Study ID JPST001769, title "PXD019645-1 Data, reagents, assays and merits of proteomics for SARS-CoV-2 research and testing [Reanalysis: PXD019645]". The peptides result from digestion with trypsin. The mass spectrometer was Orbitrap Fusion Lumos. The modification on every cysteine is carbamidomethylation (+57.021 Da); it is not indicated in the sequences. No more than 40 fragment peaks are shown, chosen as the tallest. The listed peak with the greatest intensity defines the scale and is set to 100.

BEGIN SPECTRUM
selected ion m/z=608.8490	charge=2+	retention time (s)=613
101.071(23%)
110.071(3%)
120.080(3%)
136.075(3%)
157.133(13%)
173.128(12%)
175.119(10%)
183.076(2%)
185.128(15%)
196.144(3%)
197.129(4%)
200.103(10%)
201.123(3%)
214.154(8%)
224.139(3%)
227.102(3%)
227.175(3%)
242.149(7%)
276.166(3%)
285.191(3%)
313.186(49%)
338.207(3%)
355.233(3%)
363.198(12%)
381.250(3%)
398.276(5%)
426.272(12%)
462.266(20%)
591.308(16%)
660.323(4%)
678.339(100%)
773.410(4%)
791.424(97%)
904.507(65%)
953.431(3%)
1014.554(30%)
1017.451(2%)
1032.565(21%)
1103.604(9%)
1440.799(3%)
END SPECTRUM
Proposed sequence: LAQLLSEVSTR
Confidence: 99%
Mods: none; Elemental formula: C52H93N15O18; Calculated mass: 1215.6823 Da; Precursor mass error: +0.9 ppm; Share of listed intensity explained: 94%; Bonds covered: 10 of 10; Neutral mass: 1215.683 Da; Order taken from the database: none
Fragment assignments: 101.07 imm Q, 157.13 a2, 173.13 LS-CO internal, 175.12 y1, 185.13 b2, 200.10 AQ internal, 201.12 LS internal, 214.15 QL-CO internal, 227.18 LL internal, 242.15 QL internal, 276.17 y2, 285.19 a3, 313.19 b3, 355.23 QLL internal, 363.20 y3, 398.28 a4, 426.27 b4, 462.27 y4, 591.31 y5, 660.32 y6-H2O, 678.34 y6, 773.41 y7-H2O, 791.42 y7, 904.51 y8, 1014.55 y9-H2O, 1032.57 y9, 1103.60 y10